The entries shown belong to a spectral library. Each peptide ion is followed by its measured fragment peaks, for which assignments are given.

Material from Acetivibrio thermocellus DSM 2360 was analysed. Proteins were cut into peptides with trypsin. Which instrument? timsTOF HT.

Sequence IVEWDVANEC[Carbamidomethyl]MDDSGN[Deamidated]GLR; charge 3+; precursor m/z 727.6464
* 244.091:22.2% <int NE>
* 302.119:17.0%
* 345.223:26.7% <y3+>
* 402.180:22.0%
* 414.727:17.5%
* 431.164:18.7%
* 460.249:40.8% <y4+>
* 483.202:33.4% <y9++>
* 517.279:46.2% <y5+>
* 518.268:26.4%
* 528.756:20.7%
* 537.264:50.4%
* 556.298:44.0%
* 563.217:55.5% <y10++>
* 564.269:19.4%
* 601.263:30.4%
* 604.309:74.8% <y6+>
* 605.303:26.5%
* 620.776:20.5%
* 628.284:17.9%
* 643.314:21.7% <b5+>
* 685.263:23.9%
* 715.298:27.3%
* 719.335:74.8% <y7+>
* 720.279:16.7% <y13++>
* 720.781:24.7% <y13++ isotope>
* 721.224:18.6%
* 721.614:31.4%
* 721.639:24.2% <precursor-H2O+++>
* 724.366:29.3% <b6-H2O+>
* 742.382:30.0% <b6+>
* 813.417:44.2% <b7+>
* 816.342:23.2% <y8-H2O+>
* 834.359:100.0% <y8+>
* 835.379:46.1%
* 905.943:18.4%
* 928.467:16.9%
* 965.396:62.7% <y9+>
* 1125.425:22.1% <y10+>
* 1220.590:16.9%
Conf.: 98%